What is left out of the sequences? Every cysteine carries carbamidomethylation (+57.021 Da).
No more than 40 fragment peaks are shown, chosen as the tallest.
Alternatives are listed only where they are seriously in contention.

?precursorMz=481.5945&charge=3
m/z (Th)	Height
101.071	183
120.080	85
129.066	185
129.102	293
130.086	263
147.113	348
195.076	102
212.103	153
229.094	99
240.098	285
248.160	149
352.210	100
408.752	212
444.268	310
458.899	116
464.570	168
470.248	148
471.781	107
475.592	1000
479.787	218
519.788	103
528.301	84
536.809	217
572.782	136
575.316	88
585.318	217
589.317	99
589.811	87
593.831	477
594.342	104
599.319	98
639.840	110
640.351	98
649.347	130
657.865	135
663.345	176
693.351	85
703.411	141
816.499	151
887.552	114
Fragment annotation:
a1 101.071
y1-18 129.102
y1-17 130.086
y1 147.113
NN internal 229.094
b2-17 240.098
y2 248.160
y6(2+) 352.210
y7(2+) 408.752
y8(2+) 444.268
precursor-18(3+) 475.592
y9(2+) 479.787
y10-17(2+) 528.301
y10(2+) 536.809
y11-17(2+) 585.318
b11-18(2+) 589.317
y11(2+) 593.831
b12-18(2+) 639.840
y12-17(2+) 649.347
y12(2+) 657.865
y6 703.411
y7 816.499
Putative peptide: QQNNAALERGLTK
Probability: 99%
Alternative assignments: none
Modifications: none | Chemical formula: C59H103N21O21 | Monoisotopic mass: 1441.7637 Da | Error: -1.4 ppm | Protein match: Chloride intracellular channel protein 5 (CLIC5, Q9NZA1) | Protein positions: 290-302 | Species: Homo sapiens | Precursor neutral mass: 1441.762 Da | Residues whose order the peaks leave open: E8-L11

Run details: The sample originates from Homo sapiens. The protein sample was treated with trypsin for digestion. Fragmentation was done with HCD.